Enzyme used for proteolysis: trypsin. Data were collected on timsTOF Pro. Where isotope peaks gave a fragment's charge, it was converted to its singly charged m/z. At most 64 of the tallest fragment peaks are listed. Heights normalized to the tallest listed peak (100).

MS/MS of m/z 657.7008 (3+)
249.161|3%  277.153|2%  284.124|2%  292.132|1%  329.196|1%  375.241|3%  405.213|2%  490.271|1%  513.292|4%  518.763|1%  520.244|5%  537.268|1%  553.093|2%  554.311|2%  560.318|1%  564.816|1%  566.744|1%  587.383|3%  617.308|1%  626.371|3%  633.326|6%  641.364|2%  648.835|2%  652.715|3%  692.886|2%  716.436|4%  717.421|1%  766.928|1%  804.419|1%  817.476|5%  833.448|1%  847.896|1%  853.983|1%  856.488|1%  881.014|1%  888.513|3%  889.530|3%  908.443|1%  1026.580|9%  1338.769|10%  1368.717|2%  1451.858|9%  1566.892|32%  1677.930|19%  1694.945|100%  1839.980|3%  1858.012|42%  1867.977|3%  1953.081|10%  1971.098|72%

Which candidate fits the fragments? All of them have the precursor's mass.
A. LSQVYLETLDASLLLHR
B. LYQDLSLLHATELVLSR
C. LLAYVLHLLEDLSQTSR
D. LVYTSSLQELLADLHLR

Result: B, LYQDLSLLHATELVLSR. b and y ions matched: 2 for A, 17 for B, 1 for C and 1 for D.

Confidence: high, 99%
Annotation:
249.161,a2+
277.153,b2+
375.241,y3+
405.213,b3+
513.292,y9++
520.244,b4+
587.383,y5+
626.371,y11++
633.326,b5+
716.436,y6+
717.421,y13-H2O++
817.476,y7+
833.448,b7+
888.513,y8+
1338.769,y12+
1451.858,y13+
1566.892,y14+
1677.930,y15-NH3+
1694.945,y15+
1839.980,y16-H2O+
1858.012,y16+
1971.098,parent+